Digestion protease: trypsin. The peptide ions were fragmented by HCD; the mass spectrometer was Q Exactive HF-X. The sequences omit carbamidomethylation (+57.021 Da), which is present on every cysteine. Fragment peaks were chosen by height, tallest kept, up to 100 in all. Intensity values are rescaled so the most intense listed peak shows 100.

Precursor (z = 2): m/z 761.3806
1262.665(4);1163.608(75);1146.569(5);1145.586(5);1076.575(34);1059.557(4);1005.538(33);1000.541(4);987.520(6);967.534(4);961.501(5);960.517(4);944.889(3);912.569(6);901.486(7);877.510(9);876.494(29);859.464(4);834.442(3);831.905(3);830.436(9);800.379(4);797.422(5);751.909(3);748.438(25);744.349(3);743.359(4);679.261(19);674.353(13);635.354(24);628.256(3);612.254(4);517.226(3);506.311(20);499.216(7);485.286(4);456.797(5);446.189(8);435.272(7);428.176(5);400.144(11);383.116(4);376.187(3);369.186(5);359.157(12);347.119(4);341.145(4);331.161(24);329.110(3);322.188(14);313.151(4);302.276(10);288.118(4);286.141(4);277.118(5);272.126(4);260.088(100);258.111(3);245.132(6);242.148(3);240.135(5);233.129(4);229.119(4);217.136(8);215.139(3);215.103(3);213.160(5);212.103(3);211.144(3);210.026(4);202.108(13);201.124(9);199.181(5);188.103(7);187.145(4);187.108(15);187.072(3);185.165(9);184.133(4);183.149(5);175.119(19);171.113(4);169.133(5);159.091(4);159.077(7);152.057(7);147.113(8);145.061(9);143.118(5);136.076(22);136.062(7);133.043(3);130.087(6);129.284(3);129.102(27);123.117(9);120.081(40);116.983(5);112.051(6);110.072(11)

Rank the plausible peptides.
SGDVSAEQLEALFR
Confidence: 99%

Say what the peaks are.
260.09 b3, 1163.61 y10, 120.08 immonium F, 1076.58 y9, 1005.54 y8, 876.49 y7, 748.44 y6, 635.35 y5, 331.16 a4, 506.31 y4, 175.12 y1, 187.11 internal VS, 322.19 y2, 359.16 b4, 145.06 b2, 446.19 b5, 435.27 y3, 159.08 internal SA, 499.22 b6-H2O, 987.52 y8-H2O, 428.18 b5-H2O, 1262.67 y11, 288.12 internal SAE, 859.46 y7-NH3, 341.15 b4-H2O, 272.13 internal GDV, 1059.56 y9-NH3, 258.11 internal EQ, 628.26 b7-H2O, 517.23 b6, 215.10 internal DV

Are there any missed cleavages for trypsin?
Count: 0.